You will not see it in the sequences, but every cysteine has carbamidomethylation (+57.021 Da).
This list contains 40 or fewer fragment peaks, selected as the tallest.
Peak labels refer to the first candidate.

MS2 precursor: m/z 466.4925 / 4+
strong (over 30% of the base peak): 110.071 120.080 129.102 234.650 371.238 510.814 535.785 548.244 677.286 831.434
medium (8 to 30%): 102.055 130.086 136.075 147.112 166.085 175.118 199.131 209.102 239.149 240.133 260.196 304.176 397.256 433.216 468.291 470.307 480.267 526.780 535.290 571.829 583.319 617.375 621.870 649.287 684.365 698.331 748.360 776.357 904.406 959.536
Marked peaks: {"b4": 548.244, "b5": 677.286, "y1-H2O": 129.102, "imm(F)": 120.080, "imm(H)": 110.071, "y7": 831.434, "y9-NH3(2+)": 535.785, "y4(2+)": 234.650, "imm(E)": 102.055, "y6": 684.365, "b2": 304.176, "y9-H2O(2+)": 535.290, "y4": 468.291, "b3": 433.216, "y1": 147.112, "AH internal": 209.102, "y2": 260.196, "y8(2+)": 480.267, "y5": 583.319, "y3(2+)": 199.131, "b7": 904.406, "y3": 397.256, "y8": 959.536, "b6": 776.357, "y1-NH3": 130.086, "a6": 748.360, "b11(2+)": 698.331}
Potential peptides:
* RFEDEVQKFTDAHIK, 0.99
Neutral mass: 1861.941 Da | Residues the ladder does not order: R1-F2

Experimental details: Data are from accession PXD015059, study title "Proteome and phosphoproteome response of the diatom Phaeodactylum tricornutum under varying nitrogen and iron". Sample conditions: organism: Phaeodactylum tricornutum; material: cells. Digested with trypsin. The mass spectrometer used for acquisition was LTQ Orbitrap Velos.